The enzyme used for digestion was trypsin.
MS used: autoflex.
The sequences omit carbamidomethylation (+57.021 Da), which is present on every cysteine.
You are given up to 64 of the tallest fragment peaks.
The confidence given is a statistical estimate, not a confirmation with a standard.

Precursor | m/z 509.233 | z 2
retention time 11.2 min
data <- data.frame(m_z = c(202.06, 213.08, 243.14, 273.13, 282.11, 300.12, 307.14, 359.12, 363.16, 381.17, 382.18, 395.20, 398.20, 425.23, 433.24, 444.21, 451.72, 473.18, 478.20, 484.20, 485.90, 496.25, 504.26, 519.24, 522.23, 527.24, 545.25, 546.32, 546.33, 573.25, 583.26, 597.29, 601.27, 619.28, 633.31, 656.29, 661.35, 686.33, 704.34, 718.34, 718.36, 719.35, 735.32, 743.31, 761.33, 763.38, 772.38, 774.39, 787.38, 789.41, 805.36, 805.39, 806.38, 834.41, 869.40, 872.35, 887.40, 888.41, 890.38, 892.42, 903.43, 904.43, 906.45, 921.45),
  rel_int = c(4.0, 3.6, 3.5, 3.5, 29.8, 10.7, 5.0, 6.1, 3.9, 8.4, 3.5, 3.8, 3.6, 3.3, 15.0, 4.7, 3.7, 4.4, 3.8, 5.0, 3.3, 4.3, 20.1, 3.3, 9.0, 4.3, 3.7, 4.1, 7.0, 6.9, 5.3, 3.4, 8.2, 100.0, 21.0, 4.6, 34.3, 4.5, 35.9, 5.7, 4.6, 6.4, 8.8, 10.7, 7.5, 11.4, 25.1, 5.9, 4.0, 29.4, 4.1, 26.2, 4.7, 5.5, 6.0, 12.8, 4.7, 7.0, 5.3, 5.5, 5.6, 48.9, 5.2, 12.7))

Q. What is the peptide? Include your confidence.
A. DPSVPTGGCK
Conf.: near certain

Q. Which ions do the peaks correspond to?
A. 307.14 -> y(2)+, 522.23 -> y(5)+, 619.28 -> y(6)+, 718.36 -> y(7)+, 805.39 -> y(8)+, 451.72 -> y(9)++, 300.12 -> b(3)+, 496.25 -> b(5)+, 597.29 -> b(6)+, 601.27 -> y(6)-H2O+, 787.38 -> y(8)-H2O+, 282.11 -> b(3)-H2O+, 381.17 -> b(4)-H2O+, 473.18 -> internal PTGGC

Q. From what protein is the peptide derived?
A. Aldehyde dehydrogenase family 16 member A1 (ALDH16A1, Q8IZ83), residues 459 to 468.

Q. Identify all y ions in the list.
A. y2, y5, y6, y7, y8 and y9.